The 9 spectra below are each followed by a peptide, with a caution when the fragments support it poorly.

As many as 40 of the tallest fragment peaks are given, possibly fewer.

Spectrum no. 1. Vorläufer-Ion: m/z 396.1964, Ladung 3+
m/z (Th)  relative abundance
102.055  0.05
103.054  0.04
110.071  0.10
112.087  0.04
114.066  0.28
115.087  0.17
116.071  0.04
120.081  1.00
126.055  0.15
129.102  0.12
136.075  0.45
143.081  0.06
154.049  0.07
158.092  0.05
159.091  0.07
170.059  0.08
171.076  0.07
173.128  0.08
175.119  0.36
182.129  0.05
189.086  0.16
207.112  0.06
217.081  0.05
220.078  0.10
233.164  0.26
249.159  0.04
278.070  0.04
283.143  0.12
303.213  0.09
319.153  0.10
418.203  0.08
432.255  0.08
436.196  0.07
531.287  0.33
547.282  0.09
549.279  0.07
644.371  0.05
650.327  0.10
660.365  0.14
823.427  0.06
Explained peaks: 175.119 -> y1 +R, 303.213 -> y2 +K, 432.255 -> y3 +E, 547.282 -> y4 +D, 660.365 -> y5 +L, 823.427 -> y6 +Y, 217.081 -> b2 +SE, 158.092 -> y1-NH3, 189.086 -> a2, 102.055 -> E immonium, 112.087 -> R-NH3 immonium, 120.081 -> F immonium, 136.075 -> Y immonium
Likeliest peptide: SEFYLDEKR (prob. 0.99)
Share of listed intensity explained: 48% | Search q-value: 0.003 | Measured neutral mass: 1185.567 Da

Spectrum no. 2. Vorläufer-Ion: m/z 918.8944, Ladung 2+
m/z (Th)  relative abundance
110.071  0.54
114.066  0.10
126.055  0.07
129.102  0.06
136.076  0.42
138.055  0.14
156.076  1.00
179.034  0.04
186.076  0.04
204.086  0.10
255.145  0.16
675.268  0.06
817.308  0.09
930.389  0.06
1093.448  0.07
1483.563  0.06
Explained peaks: 156.076 -> y1 +H, 255.145 -> y2 +V, 817.308 -> b7, 930.389 -> b8 +L, 1093.448 -> b9 +Y, 1483.563 -> b12 +TC(cam)E, 110.071 -> H immonium, 136.076 -> Y immonium
Likeliest peptide: ADYESHNLYTC(cam)EVVH (prob. 0.90)
Share of listed intensity explained: 80% | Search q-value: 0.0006 | Measured neutral mass: 1835.774 Da

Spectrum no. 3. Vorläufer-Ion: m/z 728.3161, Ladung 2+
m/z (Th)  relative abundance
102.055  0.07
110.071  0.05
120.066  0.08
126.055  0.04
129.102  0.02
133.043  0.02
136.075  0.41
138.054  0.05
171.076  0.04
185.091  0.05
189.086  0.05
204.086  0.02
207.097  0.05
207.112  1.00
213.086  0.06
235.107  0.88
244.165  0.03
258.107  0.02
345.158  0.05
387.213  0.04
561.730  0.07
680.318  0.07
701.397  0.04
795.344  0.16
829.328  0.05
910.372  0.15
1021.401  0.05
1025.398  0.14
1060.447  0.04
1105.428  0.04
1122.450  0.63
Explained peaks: 120.066 -> y1 +T, 207.097 -> y2 +S, 680.318 -> y6, 795.344 -> y7 +D, 910.372 -> y8 +D, 1025.398 -> y9 +D, 1122.450 -> y10 +P, 561.730 -> y10++, 235.107 -> b2 +AY, 102.055 -> y1-H2O, 189.086 -> y2-H2O, 1105.428 -> y10-NH3, 207.112 -> a2, 185.091 -> internal-PD-CO, 213.086 -> internal-PD, 136.075 -> Y immonium
Likeliest peptide: AYVPDDDRTESST (prob. 0.99)
Share of listed intensity explained: 87% | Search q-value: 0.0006 | From protein: Pro-epidermal growth factor (Egf, P07522) | Location: 811-823 | Taxon: Rattus norvegicus | Measured neutral mass: 1454.618 Da

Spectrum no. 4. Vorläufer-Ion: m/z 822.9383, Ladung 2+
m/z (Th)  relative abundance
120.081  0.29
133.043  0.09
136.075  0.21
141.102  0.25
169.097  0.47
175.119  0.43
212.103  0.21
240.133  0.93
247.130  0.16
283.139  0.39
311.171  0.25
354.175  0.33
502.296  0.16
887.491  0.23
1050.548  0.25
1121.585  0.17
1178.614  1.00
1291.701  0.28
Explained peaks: 175.119 -> y1 +R, 502.296 -> y4 +LVD, 887.491 -> y8, 1050.548 -> y9 +Y, 1121.585 -> y10 +A, 1178.614 -> y11 +G, 1291.701 -> y12 +I, 212.103 -> b2 +(carb)-AP, 283.139 -> b3 +A, 354.175 -> b4 +A, 141.102 -> internal-PA-CO, 169.097 -> internal-PA, 240.133 -> internal-PAA, 136.075 -> Y immonium
Likeliest peptide: (carb)-APAAIGAYSQAVLVDR (prob. 0.70); alternatively something unlisted (prob. 0.30)
Measured neutral mass: 1643.862 Da

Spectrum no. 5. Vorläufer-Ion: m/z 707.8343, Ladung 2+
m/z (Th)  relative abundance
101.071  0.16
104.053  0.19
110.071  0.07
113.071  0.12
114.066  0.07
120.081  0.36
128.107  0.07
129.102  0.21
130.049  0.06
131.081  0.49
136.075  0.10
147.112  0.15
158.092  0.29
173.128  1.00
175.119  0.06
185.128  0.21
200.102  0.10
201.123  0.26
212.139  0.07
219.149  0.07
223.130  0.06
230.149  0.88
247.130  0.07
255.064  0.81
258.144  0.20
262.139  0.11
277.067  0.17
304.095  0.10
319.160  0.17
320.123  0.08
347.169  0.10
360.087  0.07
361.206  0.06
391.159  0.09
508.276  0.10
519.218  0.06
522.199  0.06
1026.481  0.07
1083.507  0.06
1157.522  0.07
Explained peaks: 147.112 -> y1 +K, 262.139 -> y2 +D, 361.206 -> y3 +V, 508.276 -> y4 +F, 1026.481 -> y9, 1157.522 -> y10 +M, 258.144 -> b2 +(cam)-TV, 129.102 -> y1-H2O, 131.081 -> a1, 230.149 -> a2, 304.095 -> internal-MGD, 320.123 -> internal-GDF, 347.169 -> internal-FAQ, 391.159 -> internal-GDFA, 101.071 -> Q immonium, 104.053 -> M immonium, 120.081 -> F immonium
Likeliest peptide: (cam)-TVMGDFAQFVDK (prob. 0.55); alternatively TVMGD(cam)FAQFVDK (prob. 0.20); alternatively something unlisted (prob. 0.25)
Measured neutral mass: 1413.654 Da

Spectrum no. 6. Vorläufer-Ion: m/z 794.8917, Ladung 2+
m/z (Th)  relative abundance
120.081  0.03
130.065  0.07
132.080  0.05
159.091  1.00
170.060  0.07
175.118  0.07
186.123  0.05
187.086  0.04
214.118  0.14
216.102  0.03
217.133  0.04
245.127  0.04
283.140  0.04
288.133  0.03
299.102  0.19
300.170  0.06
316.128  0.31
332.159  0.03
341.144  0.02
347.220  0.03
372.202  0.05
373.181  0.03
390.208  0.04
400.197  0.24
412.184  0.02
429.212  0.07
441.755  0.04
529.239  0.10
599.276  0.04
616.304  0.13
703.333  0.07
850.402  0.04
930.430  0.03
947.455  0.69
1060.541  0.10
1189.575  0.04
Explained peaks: 175.118 -> y1 +R, 390.208 -> y3 +NT, 616.304 -> y5 +PE, 703.333 -> y6 +S, 850.402 -> y7 +F, 947.455 -> y8 +P, 1060.541 -> y9 +L, 1189.575 -> y10 +E, 214.118 -> b2 +(carb)-GI, 400.197 -> b3 +W, 529.239 -> b4 +E, 373.181 -> y3-NH3, 599.276 -> y5-NH3, 930.430 -> y8-NH3, 186.123 -> a2, 372.202 -> a3, 217.133 -> internal-PF-CO, 245.127 -> internal-PF, 288.133 -> internal-WE-CO, 300.170 -> internal-IW, 316.128 -> internal-WE, 332.159 -> internal-PFS, 341.144 -> internal-PEN, 429.212 -> internal-IWE, 120.081 -> F immonium, 159.091 -> W immonium
Likeliest peptide: (carb)-GIWELPFSPENTR (prob. 0.85); alternatively something unlisted (prob. 0.15)
Share of listed intensity explained: 86% | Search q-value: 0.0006 | From protein: Corticosteroid-binding globulin (Serpina6, P31211) | Location: 197-209 | Taxon: Rattus norvegicus | Measured neutral mass: 1587.769 Da

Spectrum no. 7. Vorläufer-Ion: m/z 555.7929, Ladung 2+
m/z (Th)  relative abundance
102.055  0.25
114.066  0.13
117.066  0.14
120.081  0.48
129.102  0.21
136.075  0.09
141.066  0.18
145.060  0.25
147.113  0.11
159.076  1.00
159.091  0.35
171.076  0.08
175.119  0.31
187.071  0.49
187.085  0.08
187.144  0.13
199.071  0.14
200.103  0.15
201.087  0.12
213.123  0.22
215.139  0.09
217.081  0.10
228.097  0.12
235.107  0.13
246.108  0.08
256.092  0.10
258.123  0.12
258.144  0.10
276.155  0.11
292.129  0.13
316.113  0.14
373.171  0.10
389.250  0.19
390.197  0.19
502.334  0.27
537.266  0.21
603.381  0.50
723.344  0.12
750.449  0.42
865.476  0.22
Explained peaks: 175.119 -> y1 +R, 389.250 -> y3 +TI, 502.334 -> y4 +L, 603.381 -> y5 +T, 750.449 -> y6 +F, 865.476 -> y7 +D, 145.060 -> b2 +SG, 246.108 -> b3 +T, 228.097 -> b3-H2O, 117.066 -> a2, 120.081 -> F immonium
Likeliest peptide: SGTDFTLTIR (prob. 0.99)
Share of listed intensity explained: 36% | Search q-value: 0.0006 | Measured neutral mass: 1109.571 Da

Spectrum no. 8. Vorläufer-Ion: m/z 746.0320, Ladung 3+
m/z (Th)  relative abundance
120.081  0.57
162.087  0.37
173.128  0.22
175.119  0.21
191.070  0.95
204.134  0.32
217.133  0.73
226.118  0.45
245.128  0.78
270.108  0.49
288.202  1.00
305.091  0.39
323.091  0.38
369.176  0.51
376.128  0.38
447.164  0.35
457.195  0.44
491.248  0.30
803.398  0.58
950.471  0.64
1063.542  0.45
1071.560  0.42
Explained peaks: 175.119 -> y1 +R, 288.202 -> y2 +I, 803.398 -> y7, 950.471 -> y8 +F, 1063.542 -> y9 +L, 305.091 -> b2 +(cam)-SC(cam), 376.128 -> b3 +A, 447.164 -> b4 +A, 217.133 -> internal-PF-CO, 226.118 -> internal-PQ, 245.128 -> internal-PF, 120.081 -> F immonium
Likeliest peptide: (cam)-SC(cam)AASGPQPFLLFANSQDIR (prob. 0.40); alternatively something unlisted (prob. 0.60)
Measured neutral mass: 2235.074 Da

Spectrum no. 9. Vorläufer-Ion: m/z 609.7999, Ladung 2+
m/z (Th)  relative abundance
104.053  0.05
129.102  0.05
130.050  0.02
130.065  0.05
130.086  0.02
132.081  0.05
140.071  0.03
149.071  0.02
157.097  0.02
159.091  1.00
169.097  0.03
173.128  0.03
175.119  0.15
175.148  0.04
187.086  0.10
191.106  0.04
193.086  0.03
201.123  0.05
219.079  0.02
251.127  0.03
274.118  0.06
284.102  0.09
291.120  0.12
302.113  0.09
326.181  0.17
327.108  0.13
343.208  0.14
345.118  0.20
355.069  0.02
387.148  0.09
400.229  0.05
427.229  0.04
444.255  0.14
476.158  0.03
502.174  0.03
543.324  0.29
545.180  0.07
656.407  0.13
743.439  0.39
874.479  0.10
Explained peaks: 175.119 -> y1 +R, 343.208 -> y3 +PA, 444.255 -> y4 +T, 543.324 -> y5 +V, 656.407 -> y6 +I, 743.439 -> y7 +S, 874.479 -> y8 +M, 345.118 -> b2 +(carb)-DW, 476.158 -> b3 +M, 326.181 -> y3-NH3, 427.229 -> y4-NH3, 327.108 -> b2-H2O, 545.180 -> b4-H2O, 169.097 -> internal-PA, 173.128 -> internal-SI-CO, 201.123 -> internal-SI, 219.079 -> internal-MS, 104.053 -> M immonium, 159.091 -> W immonium
Likeliest peptide: (carb)-DWMSIVTPAR (prob. 0.85); alternatively something unlisted (prob. 0.15)
Share of listed intensity explained: 75% | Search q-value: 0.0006 | Measured neutral mass: 1217.585 Da

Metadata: The sample was prepared from Rattus norvegicus. Digestion protease: trypsin.